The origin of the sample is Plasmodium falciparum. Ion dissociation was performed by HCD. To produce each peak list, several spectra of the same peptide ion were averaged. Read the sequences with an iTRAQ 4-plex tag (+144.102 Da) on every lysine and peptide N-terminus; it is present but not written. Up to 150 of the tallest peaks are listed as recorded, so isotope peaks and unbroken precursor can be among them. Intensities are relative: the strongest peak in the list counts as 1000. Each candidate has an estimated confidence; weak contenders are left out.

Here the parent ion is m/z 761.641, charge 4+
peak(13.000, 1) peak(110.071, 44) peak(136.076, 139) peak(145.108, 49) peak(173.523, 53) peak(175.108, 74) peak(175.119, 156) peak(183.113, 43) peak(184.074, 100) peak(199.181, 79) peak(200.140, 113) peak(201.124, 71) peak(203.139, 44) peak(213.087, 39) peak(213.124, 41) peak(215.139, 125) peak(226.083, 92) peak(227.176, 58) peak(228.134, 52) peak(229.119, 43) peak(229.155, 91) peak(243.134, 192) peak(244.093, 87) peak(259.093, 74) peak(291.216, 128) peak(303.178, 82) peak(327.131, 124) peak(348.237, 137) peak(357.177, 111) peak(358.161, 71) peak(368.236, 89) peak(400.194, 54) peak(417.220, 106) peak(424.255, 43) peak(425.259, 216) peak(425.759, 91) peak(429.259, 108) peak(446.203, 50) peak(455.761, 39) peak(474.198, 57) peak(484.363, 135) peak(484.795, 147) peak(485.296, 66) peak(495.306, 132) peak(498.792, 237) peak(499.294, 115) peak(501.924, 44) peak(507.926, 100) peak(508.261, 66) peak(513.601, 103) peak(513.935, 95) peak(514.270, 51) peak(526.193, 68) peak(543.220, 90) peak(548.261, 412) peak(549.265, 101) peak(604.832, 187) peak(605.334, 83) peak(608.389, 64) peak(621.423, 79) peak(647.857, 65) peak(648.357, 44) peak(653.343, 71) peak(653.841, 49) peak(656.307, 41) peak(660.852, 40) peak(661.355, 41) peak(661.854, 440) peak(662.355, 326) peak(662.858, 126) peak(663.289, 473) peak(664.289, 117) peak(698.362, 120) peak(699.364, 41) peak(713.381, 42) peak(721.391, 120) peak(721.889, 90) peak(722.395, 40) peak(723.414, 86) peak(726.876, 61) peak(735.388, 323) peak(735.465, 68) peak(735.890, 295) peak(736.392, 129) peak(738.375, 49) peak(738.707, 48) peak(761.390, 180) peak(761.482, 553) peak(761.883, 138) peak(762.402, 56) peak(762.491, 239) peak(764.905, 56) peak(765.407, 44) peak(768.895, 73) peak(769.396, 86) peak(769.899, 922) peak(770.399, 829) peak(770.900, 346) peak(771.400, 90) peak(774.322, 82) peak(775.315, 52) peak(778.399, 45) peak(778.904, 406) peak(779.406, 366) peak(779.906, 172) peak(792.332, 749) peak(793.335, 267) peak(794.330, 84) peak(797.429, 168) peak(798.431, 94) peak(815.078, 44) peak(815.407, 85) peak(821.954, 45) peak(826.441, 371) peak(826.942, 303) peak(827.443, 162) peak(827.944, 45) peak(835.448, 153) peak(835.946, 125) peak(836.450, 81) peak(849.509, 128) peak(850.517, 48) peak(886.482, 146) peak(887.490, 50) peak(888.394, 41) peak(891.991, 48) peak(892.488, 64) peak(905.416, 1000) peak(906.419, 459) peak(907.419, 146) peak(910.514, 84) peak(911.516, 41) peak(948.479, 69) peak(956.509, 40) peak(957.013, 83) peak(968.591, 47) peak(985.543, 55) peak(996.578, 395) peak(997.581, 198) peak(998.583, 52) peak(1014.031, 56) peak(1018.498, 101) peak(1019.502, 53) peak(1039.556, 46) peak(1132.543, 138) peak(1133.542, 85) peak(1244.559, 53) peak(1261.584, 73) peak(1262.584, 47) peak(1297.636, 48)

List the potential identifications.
{"ILIHNNFPDNFSLLENILEDMNQR": "99%"}

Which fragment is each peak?
  110.071 imm H
  145.108 cleaved tag
  175.119 y(1)
  183.113 internal SL-H2O
  199.181 internal LI-CO
  200.140 internal NI-CO
  201.124 internal SL
  213.087 internal PD
  215.139 internal LE-CO
  226.083 internal EN-H2O
  227.176 internal LI
  228.134 internal NI
  243.134 internal LE
  244.093 internal EN
  303.178 y(2)
  327.131 internal PDN
  357.177 internal LEN
  358.161 internal LED
  368.236 b(5)(2+)
  400.194 y(3)-NH3
  417.220 y(3)
  425.259 b(6)(2+)
  425.759 b(6)(2+)+i
  474.198 internal NFPD
  484.363 b(3)
  498.792 b(7)(2+)
  499.294 b(7)(2+)+i
  548.261 y(4)
  549.265 y(4)+i
  604.832 b(9)(2+)
  605.334 b(9)(2+)+i
  621.423 b(4)
  653.343 b(10)-NH3(2+)
  653.841 b(10)-NH3(2+)+i
  661.854 b(10)(2+)
  662.355 b(10)(2+)+i
  662.858 b(10)(2+)+2i
  663.289 y(5)
  664.289 y(5)+i
  726.876 b(11)-NH3(2+)
  735.388 b(11)(2+)
  735.465 b(5)
  735.890 b(11)(2+)+i
  736.392 b(11)(2+)+2i
  769.899 b(12)-H2O(2+)
  770.399 b(12)-H2O(2+)+i
  770.900 b(12)-H2O(2+)+2i
  771.400 b(12)-H2O(2+)+3i
  774.322 y(6)-H2O
  775.315 y(6)-H2O+i
  778.904 b(12)(2+)
  779.406 b(12)(2+)+i
  779.906 b(12)(2+)+2i
  792.332 y(6)
  793.335 y(6)+i
  794.330 y(6)+2i
  826.441 b(13)-H2O(2+)
  826.942 b(13)-H2O(2+)+i
  827.443 b(13)-H2O(2+)+2i
  827.944 b(13)-H2O(2+)+3i
  835.448 b(13)(2+)
  835.946 b(13)(2+)+i
  836.450 b(13)(2+)+2i
  849.509 b(6)
  850.517 b(6)+i
  888.394 y(7)-NH3
  891.991 b(14)(2+)
  892.488 b(14)(2+)+i
  905.416 y(7)
  906.419 y(7)+i
  907.419 y(7)+2i
  956.509 b(15)(2+)
  957.013 b(15)(2+)+i
  968.591 a(7)
  996.578 b(7)
  997.581 b(7)+i
  998.583 b(7)+2i
  1018.498 y(8)
  1019.502 y(8)+i
  1132.543 y(9)
  1133.542 y(9)+i
  1244.559 y(10)-NH3
  1261.584 y(10)
  1262.584 y(10)+i